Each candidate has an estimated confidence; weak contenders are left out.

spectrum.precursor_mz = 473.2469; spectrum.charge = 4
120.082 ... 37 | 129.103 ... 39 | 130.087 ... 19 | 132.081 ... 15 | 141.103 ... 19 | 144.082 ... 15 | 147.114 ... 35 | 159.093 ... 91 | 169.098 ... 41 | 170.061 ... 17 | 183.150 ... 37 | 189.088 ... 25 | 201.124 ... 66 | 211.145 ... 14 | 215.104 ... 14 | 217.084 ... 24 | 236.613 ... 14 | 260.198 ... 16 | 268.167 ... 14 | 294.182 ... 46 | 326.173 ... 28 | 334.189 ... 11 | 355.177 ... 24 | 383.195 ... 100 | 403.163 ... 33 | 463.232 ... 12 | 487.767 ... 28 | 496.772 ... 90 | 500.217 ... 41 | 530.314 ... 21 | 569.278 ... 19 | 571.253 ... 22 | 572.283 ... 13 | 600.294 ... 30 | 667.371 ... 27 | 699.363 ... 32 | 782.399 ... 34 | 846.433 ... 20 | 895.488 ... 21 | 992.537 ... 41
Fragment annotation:
ion	m/z
y1	147.11
y2	294.18
y4	530.31
y5	667.37
y5^2+	334.19
y6	782.40
y7	895.49
y8	992.54
y8^2+	496.77
b2	217.08
b3	403.16
b4	500.22
b5	571.25
y1-H2O	129.10
y1-NH3	130.09
y8-H2O^2+	487.77
a2	189.09
internal-PA-CO	141.10
internal-PA	169.10
internal-IP-CO	183.15
internal-IP	211.15
internal-VD	215.10
internal-PAV	268.17
internal-DIP	326.17
internal-WPA	355.18
internal-PAVD	383.20
internal-PLDH	463.23
internal-PLDHH	600.29
internal-PLDHHV	699.36
imm(F)	120.08
imm(W)	159.09
Assignment: SEWPAVDIPLDHHVFK (99%)
Modifications: none; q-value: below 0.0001; Measured neutral mass: 1888.958 Da

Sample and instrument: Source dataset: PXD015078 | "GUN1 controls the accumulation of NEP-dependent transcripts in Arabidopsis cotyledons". Organism: Arabidopsis thaliana. Experimental condition: strain: Col-0; genotype: wild type; material: seedlings (cotyledons); treatment: lincomycin; time: 6 days after sowing; extract: soluble protein fraction. Enzymatic digestion was performed using trypsin. Instrument used: Q Exactive.